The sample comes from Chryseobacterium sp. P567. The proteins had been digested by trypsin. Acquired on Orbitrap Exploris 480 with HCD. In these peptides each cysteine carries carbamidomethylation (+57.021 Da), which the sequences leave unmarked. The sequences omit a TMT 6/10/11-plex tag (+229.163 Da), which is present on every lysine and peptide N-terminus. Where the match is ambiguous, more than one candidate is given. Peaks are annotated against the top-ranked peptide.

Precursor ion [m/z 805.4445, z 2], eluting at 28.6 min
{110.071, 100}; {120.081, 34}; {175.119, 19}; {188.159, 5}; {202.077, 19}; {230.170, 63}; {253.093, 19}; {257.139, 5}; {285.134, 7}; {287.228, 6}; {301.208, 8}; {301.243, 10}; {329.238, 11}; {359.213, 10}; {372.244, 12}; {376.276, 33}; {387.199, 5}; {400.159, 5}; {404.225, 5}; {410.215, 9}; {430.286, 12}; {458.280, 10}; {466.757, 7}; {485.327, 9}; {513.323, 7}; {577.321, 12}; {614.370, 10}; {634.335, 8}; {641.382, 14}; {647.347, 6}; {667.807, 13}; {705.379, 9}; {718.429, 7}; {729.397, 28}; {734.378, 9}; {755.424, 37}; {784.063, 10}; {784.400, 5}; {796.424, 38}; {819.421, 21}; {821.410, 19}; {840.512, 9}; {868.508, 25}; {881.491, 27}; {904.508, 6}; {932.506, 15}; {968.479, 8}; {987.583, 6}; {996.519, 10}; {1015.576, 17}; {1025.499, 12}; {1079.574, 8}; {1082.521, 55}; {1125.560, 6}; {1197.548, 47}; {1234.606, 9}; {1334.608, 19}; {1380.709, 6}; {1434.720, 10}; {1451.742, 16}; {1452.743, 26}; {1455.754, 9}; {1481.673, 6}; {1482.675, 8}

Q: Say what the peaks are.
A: cleaved tag 230.170 | b1 301.208 | b2 372.244 | y1 376.276 | b3 485.327 | b4 614.370 | y5 718.429 | b5 729.397 | y6 881.491 | y7 996.519 | y8 1125.560 | b10 1234.606

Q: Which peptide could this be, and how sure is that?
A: AAIEN[Deamidated]YGGLDK - very strong, 99%

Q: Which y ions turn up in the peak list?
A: y1, y5, y6, y7 and y8.

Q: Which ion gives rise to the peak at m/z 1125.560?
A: The ion at m/z 1125.560 is y8, corresponding to the last 8 residues (ENYGGLDK), charge 1+.

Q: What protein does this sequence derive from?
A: Superoxide dismutase (EU348_17635, A0A411DRE6, Chryseobacterium indologenes), residues 97 to 107.